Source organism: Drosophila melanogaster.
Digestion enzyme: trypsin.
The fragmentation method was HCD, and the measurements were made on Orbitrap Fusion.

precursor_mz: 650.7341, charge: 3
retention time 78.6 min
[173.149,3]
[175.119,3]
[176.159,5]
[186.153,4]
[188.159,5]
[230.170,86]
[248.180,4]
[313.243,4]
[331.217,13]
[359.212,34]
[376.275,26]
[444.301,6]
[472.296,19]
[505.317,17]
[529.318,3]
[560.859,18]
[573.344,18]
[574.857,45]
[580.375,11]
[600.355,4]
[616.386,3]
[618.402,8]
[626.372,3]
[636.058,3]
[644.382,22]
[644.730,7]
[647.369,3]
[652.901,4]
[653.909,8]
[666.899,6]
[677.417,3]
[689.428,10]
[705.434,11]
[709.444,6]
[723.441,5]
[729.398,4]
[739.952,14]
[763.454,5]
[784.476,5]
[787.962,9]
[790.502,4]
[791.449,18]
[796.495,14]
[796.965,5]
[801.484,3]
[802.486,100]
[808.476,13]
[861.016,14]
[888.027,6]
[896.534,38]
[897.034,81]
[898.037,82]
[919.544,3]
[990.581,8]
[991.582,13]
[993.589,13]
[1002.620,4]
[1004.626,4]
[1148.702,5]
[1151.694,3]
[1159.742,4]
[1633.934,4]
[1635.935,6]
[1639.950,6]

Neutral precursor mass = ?
1949.180 Da; that is (m/z − 1.00728) times 3.

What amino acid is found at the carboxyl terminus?
Lysine, K.

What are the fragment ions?
mz,ion
230.170,whole tag
331.217,a1
359.212,b1
376.275,y1
444.301,a2
472.296,b2
505.317,y2
573.344,b3
574.857,b6^2+
580.375,y6^2+
616.386,a4
618.402,y3
626.372,b4-H2O
644.382,b4
644.730,p-H2O^3+
653.909,y7^2+
666.899,b8^2+
677.417,internal TAFK[TMT6plex]
689.428,y8^2+
705.434,y4
723.441,b9^2+
739.952,y9^2+
763.454,a5
784.476,y5-H2O
787.962,b10^2+
791.449,b5
796.495,y10^2+
802.486,y5
1148.702,b6
1159.742,y6

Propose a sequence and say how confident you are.
  [TMT6plex]-ELTAFK[TMT6plex]PSIEK[TMT6plex] 99%

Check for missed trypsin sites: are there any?
Zero missed sites.

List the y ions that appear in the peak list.
y1, y2, y3, y4, y5, y6, y7, y8, y9 and y10.

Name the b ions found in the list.
b1, b2, b3, b4, b5, b6, b8, b9 and b10.

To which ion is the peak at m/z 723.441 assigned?
The signal at m/z 723.441 is annotated b9^2+: the first 9 residues (ELTAFKPSI), charge 2+.